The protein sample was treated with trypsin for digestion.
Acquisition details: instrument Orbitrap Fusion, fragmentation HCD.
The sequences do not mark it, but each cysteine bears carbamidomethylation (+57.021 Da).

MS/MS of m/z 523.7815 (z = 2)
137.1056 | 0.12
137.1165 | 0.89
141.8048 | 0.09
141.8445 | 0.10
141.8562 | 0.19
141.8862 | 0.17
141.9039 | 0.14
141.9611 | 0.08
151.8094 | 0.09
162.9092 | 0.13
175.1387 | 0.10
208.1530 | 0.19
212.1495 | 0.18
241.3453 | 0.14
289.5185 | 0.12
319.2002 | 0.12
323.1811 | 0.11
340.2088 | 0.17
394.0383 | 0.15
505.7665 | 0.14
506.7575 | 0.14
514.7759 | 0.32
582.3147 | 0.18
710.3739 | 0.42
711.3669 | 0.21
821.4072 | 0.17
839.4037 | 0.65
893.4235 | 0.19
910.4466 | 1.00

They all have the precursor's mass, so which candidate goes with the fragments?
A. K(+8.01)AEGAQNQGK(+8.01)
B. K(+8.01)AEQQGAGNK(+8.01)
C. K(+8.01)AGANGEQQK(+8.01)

Choice A, K(+8.01)AEGAQNQGK(+8.01).

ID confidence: 99%
Fragment ions: 137.1165 (y1-H2O), 208.1530 (b2), 212.1495 (y2), 323.1811 (y3-NH3), 340.2088 (y3), 514.7759 (prec-H2O 2+), 582.3147 (y5), 710.3739 (y7), 821.4072 (y8-H2O), 839.4037 (y8), 893.4235 (y9-NH3), 910.4466 (y9)